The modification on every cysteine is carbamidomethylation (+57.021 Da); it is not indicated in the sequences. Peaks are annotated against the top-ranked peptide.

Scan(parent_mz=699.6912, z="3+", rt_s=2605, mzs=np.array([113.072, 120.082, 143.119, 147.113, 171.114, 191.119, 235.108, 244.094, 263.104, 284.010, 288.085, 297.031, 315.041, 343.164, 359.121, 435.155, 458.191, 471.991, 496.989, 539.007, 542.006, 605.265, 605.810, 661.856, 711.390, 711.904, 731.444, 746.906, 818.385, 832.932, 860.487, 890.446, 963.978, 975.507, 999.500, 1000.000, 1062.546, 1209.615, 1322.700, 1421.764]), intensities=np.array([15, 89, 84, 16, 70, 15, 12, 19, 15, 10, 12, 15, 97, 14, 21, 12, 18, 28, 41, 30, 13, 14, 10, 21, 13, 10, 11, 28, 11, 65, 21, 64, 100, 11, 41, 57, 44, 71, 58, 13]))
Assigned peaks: Imm-F (120.082), a(2) (143.119), y(1) (147.113), b(2) (171.114), int. FS (235.108), int. GDA (244.094), int. FD (263.104), int. DGD (288.085), int. GDAV (343.164), int. DGDA (359.121), int. FDGD (435.155), b(6) (605.265), y(11)++ (661.856), y(12)++ (711.390), y(6) (731.444), y(13)++ (746.906), y(15)++ (832.932), y(7) (860.487), y(16)++ (890.446), y(17)++ (963.978), y(8) (975.507), y(18)++ (999.500), y(18)++ M+1 (1000.000), y(9) (1062.546), y(10) (1209.615), y(11) (1322.700), y(12) (1421.764)
Call: VAFDGDAVLFSDESERIVK
ID confidence: 99%
Not ruled out: -
Modifications: none | Monoisotopic mass: 2096.0426 Da | Share of listed intensity explained: 76% | Neutral mass: 2096.052 Da

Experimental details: Origin (species): Homo sapiens. Digestion of the proteins employed trypsin. Spectra were acquired by HCD fragmentation.